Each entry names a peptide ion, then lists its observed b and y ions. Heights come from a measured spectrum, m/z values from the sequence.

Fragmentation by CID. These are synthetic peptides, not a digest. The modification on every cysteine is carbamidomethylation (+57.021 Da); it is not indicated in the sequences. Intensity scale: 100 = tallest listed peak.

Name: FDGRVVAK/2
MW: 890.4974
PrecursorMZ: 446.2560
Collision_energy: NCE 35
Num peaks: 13
147.113 7 y1
218.150 7 y2
263.103 3 b2
315.208 100 y6^2
317.218 2 y3
373.203 4 b7^2
416.287 2 y4
476.225 1 b4
575.294 2 b5
629.409 8 y6
674.362 13 b6
744.436 4 y7
745.399 24 b7

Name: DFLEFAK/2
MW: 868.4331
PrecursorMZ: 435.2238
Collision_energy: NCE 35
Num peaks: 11
147.113 2 y1
218.150 2 y2
263.103 37 b2
365.218 8 y3
376.187 9 b3
377.710 4 y6^2
494.261 33 y4
505.229 3 b4
607.345 100 y5
652.298 1 b5
723.335 3 b6

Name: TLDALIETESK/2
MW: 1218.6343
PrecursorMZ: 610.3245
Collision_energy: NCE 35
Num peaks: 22
215.139 21 b2
234.145 13 y2
330.166 21 b3
353.685 5 y6^2
363.187 10 y3
401.203 18 b4
410.227 5 y7^2
445.745 5 y8^2
464.235 33 y4
503.259 8 y9^2
514.287 41 b5
559.801 8 y10^2
593.278 90 y5
627.371 18 b6
706.362 79 y6
756.414 15 b7
819.446 28 y7
857.461 5 b8
890.483 23 y8
986.504 8 b9
1005.510 100 y9
1073.536 13 b10

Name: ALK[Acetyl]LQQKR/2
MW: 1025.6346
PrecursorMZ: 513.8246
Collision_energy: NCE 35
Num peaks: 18
175.119 13 y1
185.128 7 b2
280.169 4 y4^2
298.692 2 b5^2
303.214 14 y2
355.234 72 b3
362.721 2 b6^2
421.764 98 y6^2
426.769 5 b7^2
431.272 27 y3
468.318 11 b4
478.306 35 y7^2
559.331 56 y4
596.377 5 b5
672.415 100 y5
724.435 7 b6
842.521 35 y6
852.530 5 b7

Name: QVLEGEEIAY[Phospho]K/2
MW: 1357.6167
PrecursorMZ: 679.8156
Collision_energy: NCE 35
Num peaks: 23
228.134 5 b2
341.218 9 b3
352.157 1 y5^2
390.142 31 y2
416.678 2 y6^2
445.189 4 y7^2
461.180 43 y3
470.261 12 b4
509.710 14 y8^2
527.282 4 b5
566.252 75 y9^2
574.264 24 y4
656.325 15 b6
703.306 21 y5
785.368 6 b7
832.349 9 y6
889.370 100 y7
898.452 9 b8
969.489 24 b9
1018.413 30 y8
1131.497 36 y9
1212.518 13 b10
1230.565 4 y10

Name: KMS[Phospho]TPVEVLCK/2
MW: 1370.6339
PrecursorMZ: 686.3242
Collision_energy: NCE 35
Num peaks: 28
260.143 21 b2
307.143 30 y2
313.124 1 b5^2
324.673 2 y5^2
362.659 3 b6^2
374.207 1 y6^2
420.228 34 y3
422.733 2 y7^2
427.141 7 b3
473.257 1 y8^2
519.296 41 y4
528.189 7 b4
533.256 3 b9^2
556.757 6 y9^2
613.271 5 b10^2
622.277 12 y10^2
625.242 3 b5
648.339 20 y5
724.310 5 b6
747.407 3 y6
844.460 100 y7
853.353 13 b7
945.507 60 y8
952.421 20 b8
1065.505 21 b9
1112.506 16 y9
1225.536 10 b10
1243.546 11 y10

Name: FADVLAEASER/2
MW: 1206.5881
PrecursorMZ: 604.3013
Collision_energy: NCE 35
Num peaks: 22
175.119 2 y1
219.113 6 b2
304.162 9 y2
334.140 23 b3
388.201 2 y7^2
391.194 26 y3
433.208 24 b4
462.231 30 y4
495.249 2 y9^2
530.767 2 y10^2
546.292 57 b5
591.273 31 y5
617.329 18 b6
662.310 100 y6
746.372 17 b7
775.394 86 y7
817.409 21 b8
874.463 11 y8
904.441 7 b9
989.490 23 y9
1033.484 4 b10
1060.527 2 y10

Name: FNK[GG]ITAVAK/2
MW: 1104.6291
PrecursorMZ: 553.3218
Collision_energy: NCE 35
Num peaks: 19
218.150 31 y2
245.155 6 y5^2
262.119 16 b2
317.218 14 y3
388.255 24 y4
395.216 3 b6^2
422.766 38 y7^2
444.751 4 b7^2
480.269 43 b8^2
489.303 83 y5
504.257 49 b3
602.387 100 y6
617.341 28 b4
718.388 10 b5
789.425 12 b6
844.525 68 y7
888.494 35 b7
958.568 7 y8
959.531 22 b8